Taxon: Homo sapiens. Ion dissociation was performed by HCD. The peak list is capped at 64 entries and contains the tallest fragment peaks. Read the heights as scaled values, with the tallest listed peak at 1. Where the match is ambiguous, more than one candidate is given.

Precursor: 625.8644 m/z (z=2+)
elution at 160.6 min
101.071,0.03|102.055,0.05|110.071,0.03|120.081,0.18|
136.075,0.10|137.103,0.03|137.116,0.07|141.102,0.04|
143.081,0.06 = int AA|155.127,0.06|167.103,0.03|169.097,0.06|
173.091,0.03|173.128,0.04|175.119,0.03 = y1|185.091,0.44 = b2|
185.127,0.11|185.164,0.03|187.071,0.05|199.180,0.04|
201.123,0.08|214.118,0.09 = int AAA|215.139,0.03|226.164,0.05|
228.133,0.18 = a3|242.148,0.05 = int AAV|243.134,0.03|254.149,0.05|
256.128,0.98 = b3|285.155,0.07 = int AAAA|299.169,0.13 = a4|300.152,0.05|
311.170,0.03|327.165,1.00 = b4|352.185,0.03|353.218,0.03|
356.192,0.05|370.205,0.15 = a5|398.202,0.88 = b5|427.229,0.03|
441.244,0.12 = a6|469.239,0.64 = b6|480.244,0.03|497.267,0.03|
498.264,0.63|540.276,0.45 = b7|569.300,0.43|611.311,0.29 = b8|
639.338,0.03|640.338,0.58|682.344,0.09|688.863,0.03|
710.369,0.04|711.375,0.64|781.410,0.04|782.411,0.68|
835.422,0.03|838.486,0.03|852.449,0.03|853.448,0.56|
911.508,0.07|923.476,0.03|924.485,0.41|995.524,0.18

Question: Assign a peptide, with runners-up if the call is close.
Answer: (+42.01)-AAAAAAAAVPRLR (0.90)

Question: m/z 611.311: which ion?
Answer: The annotation at m/z 611.311 is b8, which stands for the first 8 residues (AAAAAAAA), charge 1+.

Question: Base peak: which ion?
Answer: The signal at m/z 327.165 is annotated b4: the first 4 residues (AAAA), charge 1+.